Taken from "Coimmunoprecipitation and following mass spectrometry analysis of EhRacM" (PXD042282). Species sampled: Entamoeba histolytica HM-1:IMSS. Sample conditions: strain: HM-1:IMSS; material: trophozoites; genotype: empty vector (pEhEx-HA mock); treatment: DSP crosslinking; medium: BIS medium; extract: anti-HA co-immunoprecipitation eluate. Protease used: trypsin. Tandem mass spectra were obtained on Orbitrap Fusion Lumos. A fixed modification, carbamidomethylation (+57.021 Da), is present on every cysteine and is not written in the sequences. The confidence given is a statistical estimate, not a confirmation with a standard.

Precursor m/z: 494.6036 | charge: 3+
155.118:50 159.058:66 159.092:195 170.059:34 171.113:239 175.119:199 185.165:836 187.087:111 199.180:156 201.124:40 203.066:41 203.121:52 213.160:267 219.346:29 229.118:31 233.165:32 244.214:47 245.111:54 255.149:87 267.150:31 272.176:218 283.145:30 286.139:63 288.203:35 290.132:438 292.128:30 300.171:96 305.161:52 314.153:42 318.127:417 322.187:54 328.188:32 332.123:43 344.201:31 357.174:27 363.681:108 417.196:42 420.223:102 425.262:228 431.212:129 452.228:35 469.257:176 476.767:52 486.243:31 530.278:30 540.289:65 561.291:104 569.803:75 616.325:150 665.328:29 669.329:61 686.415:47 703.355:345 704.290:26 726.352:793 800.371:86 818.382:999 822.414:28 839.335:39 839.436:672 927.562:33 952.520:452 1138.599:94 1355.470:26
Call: LVMWLLGEDHIR - 99%
Elemental formula: C68H108N18O17S
Explained intensity: 62%
Bond coverage: 10 of 11
Order not shown by the fragments: L1-V2
Fragment annotation: y1 = 175.12; y2 = 288.20; y3 = 425.26; y4 = 540.29; y5 = 669.33; y6 = 726.35; y6^2+ = 363.68; y7 = 839.44; y7^2+ = 420.22; y8 = 952.52; y8^2+ = 476.77; y9 = 1138.60; y9^2+ = 569.80; b2 = 213.16; b3 = 344.20; b4 = 530.28; y7-NH3 = 822.41; y9-NH3^2+ = 561.29; a2 = 185.17; int(WL-CO) = 272.18; int(MW-CO) = 290.13; int(WL) = 300.17; int(MW) = 318.13; int(VMW) = 417.20; int(MWL) = 431.21; immonium W = 159.09
Probable second peptide in the scan: GIDSFFFR, charge 2, m/z 494.75; its peaks: b2 = 171.11; b3 = 286.14; y2 = 322.19; y3 = 469.26; y4 = 616.33; y5 = 703.36; y6 = 818.38